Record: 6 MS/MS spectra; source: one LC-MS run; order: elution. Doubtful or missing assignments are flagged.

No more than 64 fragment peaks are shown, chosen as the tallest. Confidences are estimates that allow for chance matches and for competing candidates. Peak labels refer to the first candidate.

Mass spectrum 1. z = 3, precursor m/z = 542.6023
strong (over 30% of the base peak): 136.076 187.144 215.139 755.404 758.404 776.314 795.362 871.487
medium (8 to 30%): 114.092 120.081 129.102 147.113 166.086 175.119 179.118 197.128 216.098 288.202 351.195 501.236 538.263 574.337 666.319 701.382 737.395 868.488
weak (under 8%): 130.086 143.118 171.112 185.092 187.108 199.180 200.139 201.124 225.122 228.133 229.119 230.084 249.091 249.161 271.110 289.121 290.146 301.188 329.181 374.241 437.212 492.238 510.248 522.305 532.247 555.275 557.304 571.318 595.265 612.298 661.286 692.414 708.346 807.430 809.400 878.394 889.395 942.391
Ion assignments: y1 +R 175.12, y2 +D 290.15, y4 +NQ 532.25, y5 +E 661.29, y6 +D 776.31, y7 +I 889.40, b2 +KA 200.14, b5 +VFQ 574.34, b6 +Y 737.40, b5-NH3 557.30, int VFQY 538.26, imm. F 120.08, imm. Y 136.08
First choice: KAVFQYIDENQDR
Confidence: confident, 99%

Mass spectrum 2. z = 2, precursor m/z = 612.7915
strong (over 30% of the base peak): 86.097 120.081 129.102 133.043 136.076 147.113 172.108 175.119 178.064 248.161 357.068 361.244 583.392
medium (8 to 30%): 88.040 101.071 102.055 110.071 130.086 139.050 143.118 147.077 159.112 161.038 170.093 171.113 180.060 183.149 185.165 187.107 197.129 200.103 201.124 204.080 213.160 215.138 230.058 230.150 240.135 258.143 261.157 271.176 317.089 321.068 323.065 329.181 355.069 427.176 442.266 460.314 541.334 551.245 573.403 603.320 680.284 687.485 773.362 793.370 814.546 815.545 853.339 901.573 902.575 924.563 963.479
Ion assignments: y1 +K 147.11, y4 +W[Oxidation]DS 551.25, y5 +E 680.28, y6 +L 793.37, y8 +GL 963.48, y1-H2O 129.10, y1-NH3 130.09, a2 147.08, imm. L/I 86.10, imm. D 88.04, imm. E 102.06
First choice: SSSGLLEW[Oxidation]DSK
Confidence: leaning, 70%

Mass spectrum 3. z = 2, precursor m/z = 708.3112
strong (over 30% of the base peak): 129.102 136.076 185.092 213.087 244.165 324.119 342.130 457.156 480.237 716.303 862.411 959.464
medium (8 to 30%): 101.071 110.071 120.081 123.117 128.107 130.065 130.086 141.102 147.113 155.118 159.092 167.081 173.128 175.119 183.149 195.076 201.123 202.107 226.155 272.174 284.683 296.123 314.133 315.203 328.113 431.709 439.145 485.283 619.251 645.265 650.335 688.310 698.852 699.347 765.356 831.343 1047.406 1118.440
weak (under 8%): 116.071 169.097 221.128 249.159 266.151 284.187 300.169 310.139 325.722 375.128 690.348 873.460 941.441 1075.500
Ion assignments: y1 +K 147.11, y2 +P 244.17, y3 +A 315.20, y6 +GFM 650.34, y7 +D 765.36, y8 +P 862.41, y8++ 431.71, y9 +P 959.46, y9++ 480.24, b2 +[Delta:H(2)C(2)]-EG 213.09, b3 +E 342.13, b4 +D 457.16, y1-H2O 129.10, y1-NH3 130.09, y2-H2O 226.16, b2-H2O 195.08, b3-H2O 324.12, b4-H2O 439.15, a2 185.09, a3 314.13, int AP-CO 141.10, int AP 169.10, int DPP 310.14, int PDGFMA 619.25, int PPDGFM 645.27, imm. F 120.08
First choice: [Delta:H(2)C(2)]-EGEDPPDGFMAPK
Confidence: fairly confident, 85%

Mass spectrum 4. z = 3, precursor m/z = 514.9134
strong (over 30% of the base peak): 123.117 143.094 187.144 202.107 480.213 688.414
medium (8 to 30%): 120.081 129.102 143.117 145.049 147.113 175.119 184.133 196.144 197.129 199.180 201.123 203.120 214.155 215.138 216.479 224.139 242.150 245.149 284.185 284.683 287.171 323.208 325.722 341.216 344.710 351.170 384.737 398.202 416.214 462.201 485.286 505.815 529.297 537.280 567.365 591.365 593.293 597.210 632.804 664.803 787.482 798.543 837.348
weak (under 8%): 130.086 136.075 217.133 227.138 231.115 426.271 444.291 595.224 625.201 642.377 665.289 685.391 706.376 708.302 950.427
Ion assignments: y1 +K 147.11, y3 +GM[Oxidation] 351.17, y4 +E 480.21, y5 +I 593.29, y6 +I 706.38, y11++ 664.80, b2 +TL 215.14, b5 +ND[Cation:Na]E 595.22, b7 +LE 837.35, b8 +I 950.43, y1-H2O 129.10, y1-NH3 130.09, y3-CH4SO 287.17, y4-CH4SO 416.21, y4-H2O 462.20, y5-CH4SO 529.30, y6-CH4SO 642.38, y11-CH4SO++ 632.80, b2-H2O 197.13, a2 187.14
First choice: TLNDELEIIEGM[Oxidation]K plus a sodium ion in place of a proton (+21.982 Da), site not determined
Confidence: fairly confident, 90%

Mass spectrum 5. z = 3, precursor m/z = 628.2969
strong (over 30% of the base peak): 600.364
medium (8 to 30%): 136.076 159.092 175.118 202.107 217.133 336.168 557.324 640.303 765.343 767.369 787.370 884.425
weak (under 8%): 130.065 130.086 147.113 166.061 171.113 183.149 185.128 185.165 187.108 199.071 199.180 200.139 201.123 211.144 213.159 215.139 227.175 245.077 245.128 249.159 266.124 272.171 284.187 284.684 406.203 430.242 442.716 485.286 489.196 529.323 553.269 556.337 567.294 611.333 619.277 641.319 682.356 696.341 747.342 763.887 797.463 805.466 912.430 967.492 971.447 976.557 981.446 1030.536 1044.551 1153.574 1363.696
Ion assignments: y1 +R 175.12, y4 +SSG 406.20, y5 +F 553.27, y6 +S 640.30, y7 +F 787.37, y8 +P 884.43, y8++ 442.72, y9 +S 971.45, b6 765.34, b5-H2O 619.28, b6-H2O 747.34, b8-H2O 981.45
First choice: [Acetyl]-LHTQDQFSPFSFSSGR
Confidence: fairly confident, 85%

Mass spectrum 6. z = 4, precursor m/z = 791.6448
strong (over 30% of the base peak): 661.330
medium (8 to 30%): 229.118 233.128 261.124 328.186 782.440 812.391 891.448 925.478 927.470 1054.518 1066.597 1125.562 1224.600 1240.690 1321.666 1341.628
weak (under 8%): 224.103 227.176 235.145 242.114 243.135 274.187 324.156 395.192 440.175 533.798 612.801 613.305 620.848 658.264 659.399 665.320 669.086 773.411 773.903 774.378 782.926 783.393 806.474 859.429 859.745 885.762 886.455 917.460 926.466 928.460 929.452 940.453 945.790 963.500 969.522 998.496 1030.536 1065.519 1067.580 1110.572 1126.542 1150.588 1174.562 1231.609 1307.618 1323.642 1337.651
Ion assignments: y9 1150.59, y19++ 1174.56, y19+++ 783.39, y22+++ +PNI 891.45, y23+++ +Y 945.79, b2 +DI 229.12, b3 +V 328.19, b8-H2O 926.47, b8-H2O isotope 927.47
First choice: DIVYPNIEESHWLSSLESTHWLEHIK at M+1
Confidence: tentative, 50%

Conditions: The sample is from Mus musculus. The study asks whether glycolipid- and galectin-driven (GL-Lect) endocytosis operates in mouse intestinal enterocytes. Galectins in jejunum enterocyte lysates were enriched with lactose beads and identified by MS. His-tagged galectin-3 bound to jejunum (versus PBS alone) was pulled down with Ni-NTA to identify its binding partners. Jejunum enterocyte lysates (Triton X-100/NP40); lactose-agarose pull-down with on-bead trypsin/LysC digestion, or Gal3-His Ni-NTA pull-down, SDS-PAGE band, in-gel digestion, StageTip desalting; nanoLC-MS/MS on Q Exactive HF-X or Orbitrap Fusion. Sample details: strain: C57BL/6; material: jejunum enterocytes. Peptides were produced with trypsin as the protease. For these spectra the fragmentation method was HCD.